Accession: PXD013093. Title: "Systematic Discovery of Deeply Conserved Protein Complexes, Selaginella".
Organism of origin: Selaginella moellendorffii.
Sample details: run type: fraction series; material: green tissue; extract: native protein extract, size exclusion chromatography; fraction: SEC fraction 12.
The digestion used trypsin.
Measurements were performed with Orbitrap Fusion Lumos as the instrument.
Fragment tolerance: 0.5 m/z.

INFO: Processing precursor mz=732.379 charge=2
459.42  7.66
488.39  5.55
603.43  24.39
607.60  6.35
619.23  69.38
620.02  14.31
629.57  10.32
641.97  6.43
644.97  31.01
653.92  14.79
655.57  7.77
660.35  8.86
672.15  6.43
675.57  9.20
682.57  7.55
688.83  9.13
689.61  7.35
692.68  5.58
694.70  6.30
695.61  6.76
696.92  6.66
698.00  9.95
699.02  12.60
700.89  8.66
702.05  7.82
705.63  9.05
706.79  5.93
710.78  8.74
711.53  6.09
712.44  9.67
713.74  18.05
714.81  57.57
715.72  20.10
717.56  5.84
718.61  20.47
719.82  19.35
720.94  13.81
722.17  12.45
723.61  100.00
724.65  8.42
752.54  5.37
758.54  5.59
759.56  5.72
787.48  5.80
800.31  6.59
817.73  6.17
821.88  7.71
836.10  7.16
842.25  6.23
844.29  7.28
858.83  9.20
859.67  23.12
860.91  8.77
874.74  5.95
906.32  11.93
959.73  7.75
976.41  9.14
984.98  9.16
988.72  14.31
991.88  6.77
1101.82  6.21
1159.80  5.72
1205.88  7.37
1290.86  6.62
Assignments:
y5: 629.57
y6 +E: 758.54
y7 +T: 859.67
y8 +E: 988.72
y9 +L: 1101.82
b4-NH3: 459.42
b10-NH3: 1159.80
prec-H2O++: 723.61
Rank 1: QSFLETENQVIR
P(correct): 90%
Molecular formula: C63H102N18O22
Calculated mass: 1462.7416 Da
Share of listed intensity explained: 21%
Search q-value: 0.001
Protein match: Uncharacterized protein (SELMODRAFT_442712, D8RVH9)
Residues: 481-492
Species: Selaginella moellendorffii
Order taken from the database: Q1-F3, N8-R12